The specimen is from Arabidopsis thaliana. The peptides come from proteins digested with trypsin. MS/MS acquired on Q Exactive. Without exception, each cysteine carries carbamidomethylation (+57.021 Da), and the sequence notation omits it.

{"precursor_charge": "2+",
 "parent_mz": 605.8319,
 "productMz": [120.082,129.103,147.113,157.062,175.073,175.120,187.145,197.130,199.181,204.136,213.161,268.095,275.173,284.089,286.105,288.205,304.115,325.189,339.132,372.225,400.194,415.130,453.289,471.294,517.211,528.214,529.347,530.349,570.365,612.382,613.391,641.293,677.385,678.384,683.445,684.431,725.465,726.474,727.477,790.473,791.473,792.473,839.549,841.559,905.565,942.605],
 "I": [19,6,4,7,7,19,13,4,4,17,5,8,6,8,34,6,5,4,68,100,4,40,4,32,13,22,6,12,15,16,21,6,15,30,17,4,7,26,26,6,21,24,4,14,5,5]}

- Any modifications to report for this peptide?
  Yes, it has cyclisation to pyroglutamate on the N-terminus.

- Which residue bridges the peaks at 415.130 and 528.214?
  gap=113.084; residue=leucine or isoleucine (L/I); residue mass=113.084

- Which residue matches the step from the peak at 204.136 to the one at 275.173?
  Gap of 71.037 observed, consistent with residue mass 71.037 for alanine (A).

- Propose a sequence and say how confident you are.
  1) (-17.03)-QGDMLLVVPAGK	99%

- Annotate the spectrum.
  147.113 -> y(1), 204.136 -> y(2), 275.173 -> y(3), 372.225 -> y(4), 471.294 -> y(5), 570.365 -> y(6), 683.445 -> y(7), 284.089 -> b(3), 415.130 -> b(4), 528.214 -> b(5), 641.293 -> b(6), 129.103 -> y(1)-H2O, 325.189 -> internal VPAG

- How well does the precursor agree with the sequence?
  Referenced to the computed m/z of 605.8286, the error is +5.4 ppm.

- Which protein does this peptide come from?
  Protein DUF642 L-GALACTONO-1,4-LACTONE-RESPONSIVE GENE 2 (DGR2, Q94F20), residues 74 to 85 (not unique: other genes encoding it, 3).

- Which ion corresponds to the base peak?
  m/z: 372.225 | Ion: y(4) | Description: the last 4 residues (PAGK), charge 1+

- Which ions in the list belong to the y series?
  y1, y2, y3, y4, y5, y6 and y7.